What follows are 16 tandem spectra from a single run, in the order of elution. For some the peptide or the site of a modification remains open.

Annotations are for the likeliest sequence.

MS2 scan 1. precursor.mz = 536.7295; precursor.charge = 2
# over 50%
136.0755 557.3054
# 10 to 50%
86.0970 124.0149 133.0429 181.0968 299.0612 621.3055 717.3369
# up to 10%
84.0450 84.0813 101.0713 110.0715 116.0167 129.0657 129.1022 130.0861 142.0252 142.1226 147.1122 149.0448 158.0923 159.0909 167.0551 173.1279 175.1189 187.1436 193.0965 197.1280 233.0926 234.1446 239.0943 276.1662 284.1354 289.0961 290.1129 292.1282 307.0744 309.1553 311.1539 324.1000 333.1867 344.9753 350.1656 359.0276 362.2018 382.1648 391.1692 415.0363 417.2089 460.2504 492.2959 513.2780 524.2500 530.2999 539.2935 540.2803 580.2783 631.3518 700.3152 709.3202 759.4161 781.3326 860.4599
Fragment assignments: {"175.1189": "y1 +R", "276.1662": "y2 +T", "524.2500": "y4 +TM[+15.9949]", "621.3055": "y5 +P", "311.1539": "y5²⁺", "781.3326": "y6 +C[+57.0215]", "391.1692": "y6²⁺", "129.0657": "b2 +AG", "292.1282": "b3 +Y", "158.0923": "y1-NH3", "460.2504": "y4-CH4SO", "557.3054": "y5-CH4SO", "717.3369": "y6-CH4SO", "382.1648": "y6-H2O²⁺", "101.0713": "a2", "133.0429": "imm(C(cam))", "136.0755": "imm(Y)"}
Best match: AGYC[+57.0215]PTM[+15.9949]TR (confidence 0.95)
Mass error: -3.1 ppm

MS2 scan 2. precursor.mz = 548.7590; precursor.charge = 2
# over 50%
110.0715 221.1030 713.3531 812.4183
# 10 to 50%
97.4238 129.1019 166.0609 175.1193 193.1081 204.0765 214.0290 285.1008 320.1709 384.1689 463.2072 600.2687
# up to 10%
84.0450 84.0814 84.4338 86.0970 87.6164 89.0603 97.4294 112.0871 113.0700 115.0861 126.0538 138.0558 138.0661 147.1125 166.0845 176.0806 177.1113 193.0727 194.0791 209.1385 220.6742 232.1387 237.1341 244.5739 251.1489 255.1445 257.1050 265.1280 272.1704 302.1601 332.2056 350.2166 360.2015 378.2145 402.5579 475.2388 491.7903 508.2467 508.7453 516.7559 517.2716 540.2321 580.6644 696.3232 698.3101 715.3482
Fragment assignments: {"175.1193": "y1 +R", "232.1387": "y2 +G", "360.2015": "y3 +Q", "463.2072": "y4 +C", "600.2687": "y5 +H", "713.3531": "y6 +L", "812.4183": "y7 +V", "475.2388": "y8²⁺ +H", "285.1008": "b2 +M[+15.9949]H", "384.1689": "b3 +V", "696.3232": "y6-NH3", "221.1030": "b2-CH4SO", "320.1709": "b3-CH4SO", "257.1050": "a2", "209.1385": "internal HV-CO", "237.1341": "internal HV", "251.1489": "internal LH", "350.2166": "internal HVL", "84.0450": "imm(Q-NH3)", "86.0970": "imm(L/I)", "110.0715": "imm(H)", "112.0871": "imm(R-NH3)"}
Best match: M[+15.9949]HVLHCQGR (confidence 0.99)
Mass error: -2.9 ppm

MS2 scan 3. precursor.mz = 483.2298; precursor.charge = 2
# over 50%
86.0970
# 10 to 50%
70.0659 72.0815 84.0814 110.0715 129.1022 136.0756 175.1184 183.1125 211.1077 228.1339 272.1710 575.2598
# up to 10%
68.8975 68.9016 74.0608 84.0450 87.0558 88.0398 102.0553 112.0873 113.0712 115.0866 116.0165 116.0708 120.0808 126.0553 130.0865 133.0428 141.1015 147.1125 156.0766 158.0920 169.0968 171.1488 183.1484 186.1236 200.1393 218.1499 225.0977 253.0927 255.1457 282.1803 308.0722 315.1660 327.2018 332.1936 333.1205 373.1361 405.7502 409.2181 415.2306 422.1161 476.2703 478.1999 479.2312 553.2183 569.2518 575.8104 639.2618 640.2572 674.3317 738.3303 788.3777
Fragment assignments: {"147.1125": "y1 +K", "218.1499": "y2 +A", "332.1936": "y3 +N", "479.2312": "y4 +M[+15.9949]", "639.2618": "y5 +C[+57.0215]", "738.3303": "y6 +V", "228.1339": "b2 +LN", "327.2018": "b3 +V", "129.1022": "y1-H2O", "130.0865": "y1-NH3", "315.1660": "y3-NH3", "415.2306": "y4-CH4SO", "575.2598": "y5-CH4SO", "674.3317": "y6-CH4SO", "788.3777": "y7-CH4SO", "211.1077": "b2-NH3", "200.1393": "a2", "333.1205": "internal M[+15.9949]NA", "422.1161": "internal C[+57.0215]M[+15.9949]N", "72.0815": "imm(V)", "84.0814": "imm(K-NH3)", "86.0970": "imm(L/I)", "87.0558": "imm(N)", "133.0428": "imm(C(cam))"}
Best match: LNVC[+57.0215]M[+15.9949]NAK (confidence 0.99)
Mass error: -2.0 ppm

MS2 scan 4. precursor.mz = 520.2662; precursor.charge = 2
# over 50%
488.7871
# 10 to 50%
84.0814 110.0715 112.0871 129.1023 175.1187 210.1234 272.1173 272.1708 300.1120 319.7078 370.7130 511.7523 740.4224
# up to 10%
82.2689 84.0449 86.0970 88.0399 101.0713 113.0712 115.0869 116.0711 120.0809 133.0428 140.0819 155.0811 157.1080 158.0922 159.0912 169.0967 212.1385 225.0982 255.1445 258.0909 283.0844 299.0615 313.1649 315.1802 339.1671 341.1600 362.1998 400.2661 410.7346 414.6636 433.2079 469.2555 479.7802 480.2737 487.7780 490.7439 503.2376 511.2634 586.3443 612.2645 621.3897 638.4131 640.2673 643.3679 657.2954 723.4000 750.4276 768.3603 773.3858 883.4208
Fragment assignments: {"175.1187": "y1 +R", "272.1708": "y2 +P", "400.2661": "y3 +K", "586.3443": "y4 +W", "643.3679": "y5 +G", "740.4224": "y6 +P", "370.7130": "y6²⁺", "300.1120": "b2 +C[+39.9949]R", "640.2673": "b5 +PGW", "768.3603": "b6 +K", "433.2079": "b7²⁺ +P", "157.1080": "y1-H2O", "158.0922": "y1-NH3", "255.1445": "y2-NH3", "723.4000": "y6-NH3", "362.1998": "y6-NH3²⁺", "283.0844": "b2-NH3", "272.1173": "a2", "511.2634": "p-H2O²⁺", "511.7523": "p-NH3²⁺", "155.0811": "internal PG", "315.1802": "internal WK", "341.1600": "internal PGW", "469.2555": "internal PGWK", "84.0814": "imm(K-NH3)", "112.0871": "imm(R-NH3)", "159.0912": "imm(W)"}
Best match: C[+39.9949]RPGWKPR (confidence 0.75) / none of these (confidence 0.25)

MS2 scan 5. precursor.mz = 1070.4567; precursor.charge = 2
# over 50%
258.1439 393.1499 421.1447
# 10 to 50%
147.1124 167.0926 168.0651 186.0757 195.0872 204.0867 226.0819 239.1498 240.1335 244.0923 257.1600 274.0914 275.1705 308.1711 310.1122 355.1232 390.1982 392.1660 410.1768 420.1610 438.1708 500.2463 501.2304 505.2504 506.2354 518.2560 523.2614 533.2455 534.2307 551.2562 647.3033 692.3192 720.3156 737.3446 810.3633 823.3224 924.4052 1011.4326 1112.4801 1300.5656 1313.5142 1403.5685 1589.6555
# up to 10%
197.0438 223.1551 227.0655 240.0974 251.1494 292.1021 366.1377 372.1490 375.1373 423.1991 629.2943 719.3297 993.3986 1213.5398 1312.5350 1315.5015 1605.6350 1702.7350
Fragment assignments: {"147.1124": "y1 +K", "275.1705": "y2 +Q", "390.1982": "y3 +D", "518.2560": "y4 +Q", "647.3033": "y5 +E", "810.3633": "y6 +Y", "924.4052": "y7 +N", "1011.4326": "y8 +S", "1112.4801": "y9 +T", "1213.5398": "y10 +T", "1300.5656": "y11 +S", "1403.5685": "y12 +C", "1589.6555": "y13 +W", "1702.7350": "y14 +L", "244.0923": "b2 +QD", "438.1708": "b4 +GH", "551.2562": "b5 +L", "737.3446": "b6 +W", "257.1600": "y2-H2O", "258.1439": "y2-NH3", "500.2463": "y4-H2O", "501.2304": "y4-NH3", "629.2943": "y5-H2O", "226.0819": "b2-H2O", "227.0655": "b2-NH3", "420.1610": "b4-H2O", "421.1447": "b4-NH3", "533.2455": "b5-H2O", "534.2307": "b5-NH3", "719.3297": "b6-H2O", "720.3156": "b6-NH3", "823.3224": "b7-NH3", "1312.5350": "b12-H2O", "1313.5142": "b12-NH3", "1605.6350": "b14-NH3", "410.1768": "a4", "523.2614": "a5", "167.0926": "internal GH-CO", "195.0872": "internal GH", "223.1551": "internal HL-CO", "251.1494": "internal HL", "308.1711": "internal GHL", "310.1122": "internal DGH", "372.1490": "internal QDQ", "423.1991": "internal DGHL"}
Best match: QDGHLWCSTTSNYEQDQK (confidence 0.99)
Mass error: +1.2 ppm

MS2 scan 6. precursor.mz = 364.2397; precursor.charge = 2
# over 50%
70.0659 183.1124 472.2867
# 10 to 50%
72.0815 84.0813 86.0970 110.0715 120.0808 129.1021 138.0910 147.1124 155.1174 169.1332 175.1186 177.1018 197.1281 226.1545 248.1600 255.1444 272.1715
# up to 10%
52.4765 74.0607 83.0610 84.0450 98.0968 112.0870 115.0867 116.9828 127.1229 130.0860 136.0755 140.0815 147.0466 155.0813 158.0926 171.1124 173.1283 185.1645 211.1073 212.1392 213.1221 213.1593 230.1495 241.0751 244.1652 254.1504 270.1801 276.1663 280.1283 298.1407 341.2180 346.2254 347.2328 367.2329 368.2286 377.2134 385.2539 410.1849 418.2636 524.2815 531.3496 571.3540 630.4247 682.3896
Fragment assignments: {"147.1124": "y1 +K", "248.1600": "y2 +T", "418.2636": "y4 +GL", "531.3496": "y5 +L", "197.1281": "b2 +PV", "367.2329": "b4 +LG", "129.1021": "y1-H2O", "130.0860": "y1-NH3", "230.1495": "y2-H2O", "169.1332": "a2", "270.1801": "internal VLG", "70.0659": "imm(P)", "72.0815": "imm(V)", "74.0607": "imm(T)", "84.0813": "imm(K-NH3)", "86.0970": "imm(L/I)"}
Best match: PVLGLTK (confidence 0.85) / none of these (confidence 0.15)
Mass error: +1.2 ppm

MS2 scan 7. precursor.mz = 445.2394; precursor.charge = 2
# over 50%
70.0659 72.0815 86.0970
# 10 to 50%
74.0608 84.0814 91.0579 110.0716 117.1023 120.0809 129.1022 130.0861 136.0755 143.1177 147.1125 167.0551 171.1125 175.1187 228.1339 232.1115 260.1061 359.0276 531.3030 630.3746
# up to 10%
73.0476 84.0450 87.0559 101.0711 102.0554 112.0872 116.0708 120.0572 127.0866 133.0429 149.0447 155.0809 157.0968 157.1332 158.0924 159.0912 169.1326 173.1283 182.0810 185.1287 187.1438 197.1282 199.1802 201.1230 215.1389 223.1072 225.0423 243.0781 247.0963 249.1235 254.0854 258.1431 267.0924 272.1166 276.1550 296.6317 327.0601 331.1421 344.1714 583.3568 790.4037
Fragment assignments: {"175.1187": "y1 +R", "531.3030": "y4 +AVW", "630.3746": "y5 +V", "790.4037": "y6 +C[+57.0215]", "260.1061": "b2 +VC[+57.0215]", "158.0924": "y1-NH3", "344.1714": "y2-NH3", "232.1115": "a2", "331.1421": "internal C[+57.0215]VA", "72.0815": "imm(V)", "112.0872": "imm(R-NH3)", "133.0429": "imm(C(cam))", "159.0912": "imm(W)"}
Best match: VC[+57.0215]VAVWR (confidence 0.70) / none of these (confidence 0.30)

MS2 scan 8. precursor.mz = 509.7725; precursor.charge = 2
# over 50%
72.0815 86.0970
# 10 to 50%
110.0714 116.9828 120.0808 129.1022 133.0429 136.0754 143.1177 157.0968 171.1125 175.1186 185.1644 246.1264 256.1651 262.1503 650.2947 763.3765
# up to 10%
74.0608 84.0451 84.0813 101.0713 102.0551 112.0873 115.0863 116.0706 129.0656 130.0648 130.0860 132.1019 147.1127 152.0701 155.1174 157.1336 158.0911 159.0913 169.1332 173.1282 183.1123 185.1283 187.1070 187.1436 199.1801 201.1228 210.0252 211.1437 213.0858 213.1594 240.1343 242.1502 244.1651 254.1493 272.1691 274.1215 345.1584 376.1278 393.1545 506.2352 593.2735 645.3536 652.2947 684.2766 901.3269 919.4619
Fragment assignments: {"175.1186": "y1 +R", "393.1545": "y3 +CD", "506.2352": "y4 +I", "593.2735": "y5 +S", "650.2947": "y6 +G", "763.3765": "y7 +I", "919.4619": "y9 +GV", "157.0968": "b2 +VG", "256.1651": "b3 +V", "158.0911": "y1-NH3", "376.1278": "y3-NH3", "129.1022": "a2", "143.1177": "internal IG-CO", "171.1125": "internal IG", "173.1282": "internal SI-CO", "183.1123": "internal SI-H2O", "185.1644": "internal VI-CO", "201.1228": "internal SI", "213.1594": "internal VI", "72.0815": "imm(V)", "86.0970": "imm(L/I)", "112.0873": "imm(R-NH3)"}
Best match: VGVIGSICDR (confidence 0.99)
Mass error: +2.7 ppm

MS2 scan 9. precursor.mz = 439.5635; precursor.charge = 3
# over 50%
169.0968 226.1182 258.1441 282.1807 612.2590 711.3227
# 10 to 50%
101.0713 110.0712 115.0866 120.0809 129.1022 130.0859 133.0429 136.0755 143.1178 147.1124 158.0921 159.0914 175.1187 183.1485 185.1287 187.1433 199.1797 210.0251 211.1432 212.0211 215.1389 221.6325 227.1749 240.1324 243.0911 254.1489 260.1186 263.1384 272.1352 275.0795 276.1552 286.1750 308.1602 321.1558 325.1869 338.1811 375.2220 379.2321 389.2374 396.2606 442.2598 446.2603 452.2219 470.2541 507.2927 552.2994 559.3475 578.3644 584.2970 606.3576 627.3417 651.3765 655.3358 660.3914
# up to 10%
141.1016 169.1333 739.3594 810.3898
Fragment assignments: {"175.1187": "y1 +R", "338.1811": "y2 +Y", "452.2219": "y3 +N", "612.2590": "y4 +C[+57.0215]", "711.3227": "y5 +V", "810.3898": "y6 +V", "169.0968": "b2 +PA", "282.1807": "b3 +L", "379.2321": "b4 +P", "507.2927": "b5 +Q", "606.3576": "b6 +V", "158.0921": "y1-NH3", "321.1558": "y2-NH3", "141.1016": "a2", "578.3644": "a6", "325.1869": "internal PQV", "101.0713": "imm(Q)", "133.0429": "imm(C(cam))", "136.0755": "imm(Y)"}
Best match: PALPQVVC[+57.0215]NYR (confidence 0.99)
Mass error: -1.5 ppm

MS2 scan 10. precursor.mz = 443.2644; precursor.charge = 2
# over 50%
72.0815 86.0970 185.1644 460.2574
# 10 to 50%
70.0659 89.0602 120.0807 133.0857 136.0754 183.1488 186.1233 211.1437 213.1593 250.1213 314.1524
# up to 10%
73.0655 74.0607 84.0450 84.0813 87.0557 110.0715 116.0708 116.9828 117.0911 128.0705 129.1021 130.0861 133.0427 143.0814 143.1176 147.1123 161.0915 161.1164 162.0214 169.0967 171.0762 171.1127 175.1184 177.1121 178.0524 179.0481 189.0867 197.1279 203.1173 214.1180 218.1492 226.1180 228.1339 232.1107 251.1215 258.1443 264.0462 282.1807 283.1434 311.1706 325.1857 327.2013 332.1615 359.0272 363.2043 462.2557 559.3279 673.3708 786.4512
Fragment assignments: {"147.1123": "y1 +K", "250.1213": "y2 +C", "363.2043": "y3 +L", "460.2574": "y4 +P", "559.3279": "y5 +V", "673.3708": "y6 +N", "786.4512": "y7 +L", "213.1593": "b2 +VL", "327.2013": "b3 +N", "129.1021": "y1-H2O", "130.0861": "y1-NH3", "232.1107": "y2-H2O", "185.1644": "a2", "183.1488": "internal PL-CO", "186.1233": "internal NV-CO", "197.1279": "internal VP", "211.1437": "internal PL", "214.1180": "internal NV", "228.1339": "internal LN", "311.1706": "internal NVP", "314.1524": "internal PLC", "70.0659": "imm(P)", "72.0815": "imm(V)", "84.0813": "imm(K-NH3)", "86.0970": "imm(L/I)", "87.0557": "imm(N)"}
Best match: VLNVPLCK (confidence 0.99)
Mass error: -1.3 ppm

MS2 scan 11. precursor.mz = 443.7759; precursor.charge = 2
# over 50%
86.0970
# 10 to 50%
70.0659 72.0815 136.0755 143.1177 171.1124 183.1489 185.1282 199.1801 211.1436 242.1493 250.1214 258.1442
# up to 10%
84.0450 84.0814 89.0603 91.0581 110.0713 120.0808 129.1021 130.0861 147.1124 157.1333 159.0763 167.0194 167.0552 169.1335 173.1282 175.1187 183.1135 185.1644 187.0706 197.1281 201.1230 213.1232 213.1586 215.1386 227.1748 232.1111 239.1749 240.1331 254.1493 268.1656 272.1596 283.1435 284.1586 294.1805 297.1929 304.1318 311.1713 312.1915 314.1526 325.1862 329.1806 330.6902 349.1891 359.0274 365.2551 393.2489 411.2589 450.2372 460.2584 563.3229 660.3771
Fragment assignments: {"147.1124": "y1 +K", "250.1214": "y2 +C", "349.1891": "y3 +V", "450.2372": "y4 +T", "563.3229": "y5 +L", "660.3771": "y6 +P", "330.6902": "y6²⁺", "227.1748": "b2 +IL", "129.1021": "y1-H2O", "130.0861": "y1-NH3", "232.1111": "y2-H2O", "199.1801": "a2", "173.1282": "internal TV-CO", "183.1135": "internal TV-H2O", "183.1489": "internal LP-CO", "197.1281": "internal LT-H2O", "201.1230": "internal TV", "211.1436": "internal LP", "215.1386": "internal LT", "294.1805": "internal PLT-H2O", "304.1318": "internal TVC", "312.1915": "internal PLT", "411.2589": "internal PLTV", "70.0659": "imm(P)", "72.0815": "imm(V)", "84.0814": "imm(K-NH3)", "86.0970": "imm(L/I)"}
Best match: ILPLTVCK (confidence 0.90)
Mass error: +1.7 ppm

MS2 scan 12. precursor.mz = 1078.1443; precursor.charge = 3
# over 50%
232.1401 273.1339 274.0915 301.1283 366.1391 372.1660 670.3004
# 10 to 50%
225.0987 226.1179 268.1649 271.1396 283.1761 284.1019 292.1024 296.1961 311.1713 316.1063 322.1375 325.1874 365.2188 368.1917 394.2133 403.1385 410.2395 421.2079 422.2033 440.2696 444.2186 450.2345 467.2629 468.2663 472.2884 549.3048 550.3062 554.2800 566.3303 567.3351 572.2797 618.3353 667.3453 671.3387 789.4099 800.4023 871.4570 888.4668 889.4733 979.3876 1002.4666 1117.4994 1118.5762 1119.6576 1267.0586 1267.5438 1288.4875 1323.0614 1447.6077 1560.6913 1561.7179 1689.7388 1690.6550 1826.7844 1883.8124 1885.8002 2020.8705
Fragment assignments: {"232.1401": "y2 +GR", "444.2186": "y4 +PD", "671.3387": "y6 +VQ", "450.2345": "y8²⁺ +VE", "1002.4666": "y9 +C", "1117.4994": "y10 +D", "1447.6077": "y14", "1560.6913": "y15 +L", "1689.7388": "y16 +E", "1826.7844": "y17 +H", "1883.8124": "y18 +G", "2020.8705": "y19 +H", "301.1283": "b2 +NW", "372.1660": "b3 +A", "572.2797": "b5 +VT", "284.1019": "b2-NH3", "273.1339": "a2", "325.1874": "internal VQP"}
Best match: NWAVTQPDNWHGHELGGSEDCVEVQPDGR (confidence 0.99)
Mass error: +1.4 ppm

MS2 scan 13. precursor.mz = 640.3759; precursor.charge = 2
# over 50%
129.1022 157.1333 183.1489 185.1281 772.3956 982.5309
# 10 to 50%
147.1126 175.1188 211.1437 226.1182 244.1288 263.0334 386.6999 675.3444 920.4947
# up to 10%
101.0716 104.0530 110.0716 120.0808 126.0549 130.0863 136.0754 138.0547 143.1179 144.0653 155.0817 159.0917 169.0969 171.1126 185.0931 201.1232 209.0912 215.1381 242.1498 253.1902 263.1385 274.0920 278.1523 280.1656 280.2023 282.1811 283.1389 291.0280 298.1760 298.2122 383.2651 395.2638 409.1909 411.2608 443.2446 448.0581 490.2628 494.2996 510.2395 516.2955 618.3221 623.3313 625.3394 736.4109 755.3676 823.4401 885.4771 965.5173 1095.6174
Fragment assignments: {"175.1188": "y1 +R", "490.2628": "y4 +SVE", "618.3221": "y5 +Q", "675.3444": "y6 +G", "772.3956": "y7 +P", "386.6999": "y7²⁺", "885.4771": "y8 +L", "443.2446": "y8²⁺", "982.5309": "y9 +P", "1095.6174": "y10 +L", "185.1281": "b2 +AI", "298.2122": "b3 +L", "395.2638": "b4 +P", "755.3676": "y7-NH3", "965.5173": "y9-NH3", "280.2023": "b3-H2O", "157.1333": "a2", "155.0817": "internal PG", "183.1489": "internal LP-CO", "211.1437": "internal LP", "283.1389": "internal PGQ", "101.0716": "imm(Q)"}
Best match: AILPLPGQSVER (confidence 0.99)
Mass error: +6.0 ppm

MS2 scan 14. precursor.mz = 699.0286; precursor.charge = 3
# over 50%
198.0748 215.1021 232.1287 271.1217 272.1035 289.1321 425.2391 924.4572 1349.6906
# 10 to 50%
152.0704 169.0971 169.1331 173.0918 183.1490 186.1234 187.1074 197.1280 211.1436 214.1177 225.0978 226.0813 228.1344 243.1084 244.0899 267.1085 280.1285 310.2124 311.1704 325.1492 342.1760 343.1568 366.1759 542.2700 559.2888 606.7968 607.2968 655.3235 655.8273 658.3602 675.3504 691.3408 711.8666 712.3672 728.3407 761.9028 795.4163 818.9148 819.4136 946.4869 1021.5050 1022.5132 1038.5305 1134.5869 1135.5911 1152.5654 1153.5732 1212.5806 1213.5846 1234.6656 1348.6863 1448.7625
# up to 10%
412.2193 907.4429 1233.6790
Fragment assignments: {"232.1287": "y2 +NV", "289.1321": "b2 +C[+57.0215]K", "946.4869": "b8", "542.2700": "b9²⁺ +H", "1212.5806": "b10 +E", "606.7968": "b10²⁺", "655.3235": "b11²⁺ +P", "711.8666": "b12²⁺ +L", "818.9148": "b14²⁺ +VD", "214.1177": "y2-H2O", "215.1021": "y2-NH3", "342.1760": "y3-H2O", "343.1568": "y3-NH3", "271.1217": "b2-H2O", "272.1035": "b2-NH3", "310.2124": "internal PLV", "311.1704": "internal PVN", "366.1759": "internal VHE", "412.2193": "internal PVNT", "425.2391": "internal PLVD", "559.2888": "internal PVNTF", "658.3602": "internal PVNTFV", "655.8273": "b11²⁺ M+1", "1213.5846": "b10 M+1"}
Best match: C[+57.0215]KPVNTFVHEPLVDVQNV (confidence 0.90)
Mass error: +3.4 ppm

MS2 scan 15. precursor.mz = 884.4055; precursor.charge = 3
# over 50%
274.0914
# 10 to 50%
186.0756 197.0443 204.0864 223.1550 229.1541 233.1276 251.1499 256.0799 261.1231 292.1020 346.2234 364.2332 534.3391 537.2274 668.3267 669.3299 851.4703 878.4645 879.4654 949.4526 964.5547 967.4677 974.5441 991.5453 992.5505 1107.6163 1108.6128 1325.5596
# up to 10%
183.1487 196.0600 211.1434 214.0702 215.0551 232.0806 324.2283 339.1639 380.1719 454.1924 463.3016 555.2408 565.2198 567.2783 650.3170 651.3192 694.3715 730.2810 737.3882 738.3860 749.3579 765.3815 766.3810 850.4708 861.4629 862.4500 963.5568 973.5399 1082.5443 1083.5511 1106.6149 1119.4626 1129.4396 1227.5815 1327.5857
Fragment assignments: {"730.2810": "y7", "1129.4396": "y10 +HFD", "565.2198": "y10²⁺", "1325.5596": "y12 +PV", "251.1499": "b2 +HI", "364.2332": "b3 +I", "463.3016": "b4 +V", "534.3391": "b5 +A", "694.3715": "b6 +C[+57.0215]", "967.4677": "b9 +EGS", "1227.5815": "b11 +PY", "346.2234": "b3-H2O", "949.4526": "b9-H2O", "223.1550": "a2"}
Best match: HIIVAC[+57.0215]EGSPYVPVHFDASVEDST, carrying a sodium ion in place of a proton (+21.982 Da) at an undetermined site (confidence 0.40) / none of these (confidence 0.60)

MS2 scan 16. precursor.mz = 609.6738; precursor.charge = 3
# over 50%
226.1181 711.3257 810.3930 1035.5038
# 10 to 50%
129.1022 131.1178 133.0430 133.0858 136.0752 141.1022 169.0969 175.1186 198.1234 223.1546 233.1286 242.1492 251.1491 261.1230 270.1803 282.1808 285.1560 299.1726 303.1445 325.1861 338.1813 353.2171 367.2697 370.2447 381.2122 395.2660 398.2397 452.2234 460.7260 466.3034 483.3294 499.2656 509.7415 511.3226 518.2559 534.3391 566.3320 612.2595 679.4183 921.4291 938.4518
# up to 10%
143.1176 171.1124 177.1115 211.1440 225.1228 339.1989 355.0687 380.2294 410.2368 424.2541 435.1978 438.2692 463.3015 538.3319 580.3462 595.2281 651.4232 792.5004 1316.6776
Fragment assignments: {"175.1186": "y1 +R", "338.1813": "y2 +Y", "452.2234": "y3 +N", "612.2595": "y4 +C[+57.0215]", "711.3257": "y5 +V", "810.3930": "y6 +V", "938.4518": "y7 +Q", "1035.5038": "y8 +P", "518.2559": "y8²⁺", "1316.6776": "y11 +PAL", "242.1492": "b2 +LQ", "299.1726": "b3 +G", "398.2397": "b4 +V", "511.3226": "b5 +L", "679.4183": "b7 +PA", "792.5004": "b8 +L", "435.1978": "y3-NH3", "595.2281": "y4-NH3", "921.4291": "y7-NH3", "509.7415": "y8-NH3²⁺", "225.1228": "b2-NH3", "380.2294": "b4-H2O", "381.2122": "b4-NH3", "370.2447": "a4", "483.3294": "a5", "651.4232": "a7", "141.1022": "internal PA-CO", "169.0969": "internal PA", "198.1234": "internal PQ-CO", "211.1440": "internal LP", "226.1181": "internal PQ", "270.1803": "internal GVL", "282.1808": "internal LPA", "285.1560": "internal QGV", "325.1861": "internal PQV", "395.2660": "internal LPAL", "410.2368": "internal ALPQ", "424.2541": "internal PQVV", "438.2692": "internal LPQV", "133.0430": "imm(C(cam))", "136.0752": "imm(Y)"}
Best match: LQGVLPALPQVVC[+57.0215]NYR (confidence 0.99)
Mass error: +6.7 ppm

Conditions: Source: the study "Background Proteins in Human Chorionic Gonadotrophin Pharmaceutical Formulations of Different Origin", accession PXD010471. The sample originates from Homo sapiens. The study surveys proteins other than human chorionic gonadotrophin in commercial hCG pharmaceutical formulations. Several batches of urine-derived products and one recombinant product were digested and analysed by shotgun proteomics to identify contaminating urinary proteins. Formulations dissolved in 50 mM TEAB, reduced with DTT, alkylated with iodoacetamide, trypsin-digested overnight; LC-MS/MS on a Q Exactive. Digest: trypsin. Acquisition: HCD on Q Exactive.